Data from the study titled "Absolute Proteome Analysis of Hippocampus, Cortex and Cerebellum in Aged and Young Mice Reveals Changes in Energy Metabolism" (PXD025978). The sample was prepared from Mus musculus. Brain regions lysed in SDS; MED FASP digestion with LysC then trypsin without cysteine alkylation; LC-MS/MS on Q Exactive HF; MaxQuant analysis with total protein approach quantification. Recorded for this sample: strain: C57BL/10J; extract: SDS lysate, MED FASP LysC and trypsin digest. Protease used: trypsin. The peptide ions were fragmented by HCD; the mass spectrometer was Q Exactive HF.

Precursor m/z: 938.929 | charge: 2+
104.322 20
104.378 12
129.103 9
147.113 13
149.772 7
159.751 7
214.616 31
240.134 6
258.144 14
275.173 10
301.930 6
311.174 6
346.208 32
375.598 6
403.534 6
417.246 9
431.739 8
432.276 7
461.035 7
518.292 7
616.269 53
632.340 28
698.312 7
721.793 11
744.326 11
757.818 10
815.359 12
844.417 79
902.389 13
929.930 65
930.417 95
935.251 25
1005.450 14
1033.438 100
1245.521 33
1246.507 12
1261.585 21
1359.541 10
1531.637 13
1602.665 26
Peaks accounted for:
147.11,y1
275.17,y2
346.21,y3
417.25,y4
518.29,y5
632.34,y6
844.42,y8
1261.59,y12
616.27,b5
744.33,b6
815.36,b7
902.39,b8
1033.44,b9
1245.52,b11
1359.54,b12
1531.64,b14
1602.67,b15
129.10,y1-H2O
258.14,y2-NH3
721.79,b13-H2O(2+)
757.82,b14-NH3(2+)
929.93,p-H2O(2+)
930.42,p-NH3(2+)
Rank 1: ERNTDQASMPDNTAAQK, 0.98
Elemental formula: C73H121N25O31S
Theoretical neutral mass: 1875.8381 Da
Intensity explained: 78%
Precursor neutral mass: 1875.843 Da